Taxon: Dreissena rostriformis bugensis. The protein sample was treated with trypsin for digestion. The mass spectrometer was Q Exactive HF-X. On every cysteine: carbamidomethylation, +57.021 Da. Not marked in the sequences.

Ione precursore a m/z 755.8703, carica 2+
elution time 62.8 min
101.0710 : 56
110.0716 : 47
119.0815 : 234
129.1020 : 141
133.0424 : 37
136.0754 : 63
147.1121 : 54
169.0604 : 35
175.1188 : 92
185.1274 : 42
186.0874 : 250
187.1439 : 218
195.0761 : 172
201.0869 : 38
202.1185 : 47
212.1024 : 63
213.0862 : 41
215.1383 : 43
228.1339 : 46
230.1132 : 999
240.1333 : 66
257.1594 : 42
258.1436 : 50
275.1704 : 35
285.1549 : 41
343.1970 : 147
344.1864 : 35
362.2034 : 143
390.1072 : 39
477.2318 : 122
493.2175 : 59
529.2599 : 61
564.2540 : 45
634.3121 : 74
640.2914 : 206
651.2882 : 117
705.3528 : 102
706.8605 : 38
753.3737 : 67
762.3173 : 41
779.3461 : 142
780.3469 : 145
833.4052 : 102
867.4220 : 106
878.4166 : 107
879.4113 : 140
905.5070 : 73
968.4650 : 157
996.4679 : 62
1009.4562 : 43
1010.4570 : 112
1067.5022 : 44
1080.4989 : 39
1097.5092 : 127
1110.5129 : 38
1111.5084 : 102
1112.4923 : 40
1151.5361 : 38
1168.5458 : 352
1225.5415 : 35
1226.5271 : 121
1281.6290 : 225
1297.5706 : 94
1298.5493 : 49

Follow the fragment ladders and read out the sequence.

Precursor m/z 755.8703 at 2+ works out to 1509.726 Da neutral mass.

Take water plus a proton (19.018) as the start and read the y series from the C-terminus:
y1 147.1121: +128.0943 = K
y2 275.1704: +128.0583 = Q
y3 362.2034: +87.0330 = S
y4 477.2318: +115.0284 = D
y5 640.2914: +163.0596 = Y
y6 753.3737: +113.0823 = L/I
y7 867.4220: +114.0483 = N
y8 968.4650: +101.0430 = T
y9 1097.5092: +129.0442 = E
y10 1168.5458: +71.0366 = A
y11 1281.6290: +113.0832 = L/I
The whole peptide (MH+) lies 229.10 above the last y ion, matching tentatively Q + T, order unknown

From the N-terminus, the b series, with one proton (1.007) as its origin:
b2 230.1132: +229.1059 = tentatively Q + T, order unknown
b3 343.1970: +113.0838 = L/I

Putting the steps together: [229.1059 Da]LAETNLYDSQK. This is not a full sequence. I and L are not distinguished.

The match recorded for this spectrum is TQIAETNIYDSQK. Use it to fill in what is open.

- TQ: calculated 229.106, observed 229.1059
Its calculated mass is 1509.731 Da, and the precursor gives 1509.726.

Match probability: 0.99
Fragment matches:
101.0710	imm. Q
129.1020	y1-H2O
136.0754	imm. Y
147.1121	y1
185.1274	int IA
201.0869	int AE
202.1185	a2
212.1024	b2-H2O
213.0862	b2-NH3
228.1339	int NI
230.1132	b2
257.1594	y2-H2O
258.1436	y2-NH3
275.1704	y2
343.1970	b3
362.2034	y3
477.2318	y4
640.2914	y5
705.3528	y12++
753.3737	y6
867.4220	y7
968.4650	y8
1097.5092	y9
1168.5458	y10
1281.6290	y11